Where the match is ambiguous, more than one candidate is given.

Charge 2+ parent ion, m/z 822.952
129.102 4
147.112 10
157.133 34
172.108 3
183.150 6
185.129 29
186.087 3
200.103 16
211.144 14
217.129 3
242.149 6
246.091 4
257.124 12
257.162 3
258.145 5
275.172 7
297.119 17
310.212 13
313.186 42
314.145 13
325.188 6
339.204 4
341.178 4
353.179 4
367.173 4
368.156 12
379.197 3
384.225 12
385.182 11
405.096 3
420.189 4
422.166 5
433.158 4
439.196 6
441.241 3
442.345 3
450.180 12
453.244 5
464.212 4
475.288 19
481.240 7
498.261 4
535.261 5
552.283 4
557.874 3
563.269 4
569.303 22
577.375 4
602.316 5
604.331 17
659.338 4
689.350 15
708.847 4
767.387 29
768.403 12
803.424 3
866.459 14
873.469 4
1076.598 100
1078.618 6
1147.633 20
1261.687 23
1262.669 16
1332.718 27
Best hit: ALQANAPIVYESLQK [0.99]
Modified residues: none | Calculated monoisotopic mass: 1643.8883 Da | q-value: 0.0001 | Stretches of unproven order: A1-L2, P7-I8, S12-L13
Assigned peaks: 147.112 is y1+; 275.172 is y2+; 475.288 is y4+; 604.331 is y5+; 767.387 is y6+; 866.459 is y7+; 1076.598 is y9+; 1147.633 is y10+; 1261.687 is y11+; 1332.718 is y12+; 185.129 is b2+; 313.186 is b3+; 384.225 is b4+; 498.261 is b5+; 569.303 is b6+; 129.102 is y1-H2O+; 257.162 is y2-H2O+; 258.145 is y2-NH3+; 481.240 is b5-NH3+; 552.283 is b6-NH3+; 157.133 is a2+; 172.108 is int QA-CO; 183.150 is int PI-CO; 186.087 is int AN; 200.103 is int QA; 211.144 is int PI; 242.149 is int LQ; 257.124 is int ANA; 310.212 is int PIV; 314.145 is int QAN; 385.182 is int QANA; 602.316 is int PIVYE; 689.350 is int PIVYES

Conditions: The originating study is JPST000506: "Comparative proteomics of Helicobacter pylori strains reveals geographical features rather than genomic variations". The sample: organism: Helicobacter pylori. Enzyme: trypsin.